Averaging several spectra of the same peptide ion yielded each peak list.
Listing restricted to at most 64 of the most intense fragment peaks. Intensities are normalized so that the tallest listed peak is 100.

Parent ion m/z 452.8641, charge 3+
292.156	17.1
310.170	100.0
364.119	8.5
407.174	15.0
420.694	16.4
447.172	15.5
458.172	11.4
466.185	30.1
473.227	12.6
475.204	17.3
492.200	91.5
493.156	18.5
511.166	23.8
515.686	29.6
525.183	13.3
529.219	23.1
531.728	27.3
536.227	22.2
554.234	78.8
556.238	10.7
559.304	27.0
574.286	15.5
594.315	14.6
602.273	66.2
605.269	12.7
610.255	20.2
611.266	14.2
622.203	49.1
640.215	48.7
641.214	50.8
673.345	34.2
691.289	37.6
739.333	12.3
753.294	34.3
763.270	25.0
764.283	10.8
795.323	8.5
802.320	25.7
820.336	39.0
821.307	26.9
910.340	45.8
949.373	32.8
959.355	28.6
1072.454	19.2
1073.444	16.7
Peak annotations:
ion	m/z
y(2)-H2O	292.156
y(2)	310.170
y(3)-H2O	407.174
parent-NH3+++	447.172
y(7)-H2O++	466.185
b(4)-CH4SO	473.227
y(7)++	475.204
int EHED	511.166
int EEHE	525.183
y(8)++	531.728
y(4)-H2O	536.227
y(4)	554.234
b(5)-CH4SO	602.273
y(9)++	605.269
y(5)	691.289
b(6)-CH4SO	739.333
y(6)-H2O	802.320
y(6)	820.336
y(7)	949.373
Assignment: M[Oxidation]FLEEHEDYK
Match probability: 99%
PTMs: oxidation on M1
Molecular formula: C60H85N13O21S

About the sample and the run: Origin (species): Zea mays. Acquired with CID fragmentation.